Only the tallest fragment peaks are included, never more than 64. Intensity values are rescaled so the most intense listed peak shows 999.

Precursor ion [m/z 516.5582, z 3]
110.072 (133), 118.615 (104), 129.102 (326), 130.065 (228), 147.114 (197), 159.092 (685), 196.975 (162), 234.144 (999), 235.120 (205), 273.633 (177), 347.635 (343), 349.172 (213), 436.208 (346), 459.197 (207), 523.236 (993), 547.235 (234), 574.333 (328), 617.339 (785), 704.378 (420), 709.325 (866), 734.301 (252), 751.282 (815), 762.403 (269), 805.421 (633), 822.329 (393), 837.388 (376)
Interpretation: QNPHSM[+15.9949]GAWSSDSK (prob. 0.99)
Calculated monoisotopic mass: 1546.6471 Da
Matched intensity: 68%
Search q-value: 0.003
Order not fixed by the main ion series: Q1-M6, G7-A8
Labelled peaks:
110.072 133 imm(H)
118.615 104 unassigned
129.102 326 y1-H2O
130.065 228 unassigned
147.114 197 y1
159.092 685 imm(W)
196.975 162 unassigned
234.144 999 y2
235.120 205 int PH
273.633 177 b5-H2O++
347.635 343 b6-NH3++
349.172 213 y3
436.208 346 y4
459.197 207 unassigned
523.236 993 y5
547.235 234 b5-NH3
574.333 328 unassigned
617.339 785 unassigned
704.378 420 unassigned
709.325 866 y6
734.301 252 unassigned
751.282 815 b7-NH3
762.403 269 unassigned
805.421 633 unassigned
822.329 393 b8-NH3
837.388 376 y8

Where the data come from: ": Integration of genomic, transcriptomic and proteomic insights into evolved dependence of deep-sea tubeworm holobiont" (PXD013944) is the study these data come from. Trophosome proteins extracted, separated by SDS-PAGE, in-gel trypsin digested; LC-MS/MS on LTQ Orbitrap; Mascot search against host and symbiont databases, emPAI quantitation. The sample: organism: Paraescarpia echinospica with endosymbiont; material: trophosome; setting: deep-sea cold seep. Digestion of the proteins employed trypsin. Instrument | LTQ Orbitrap.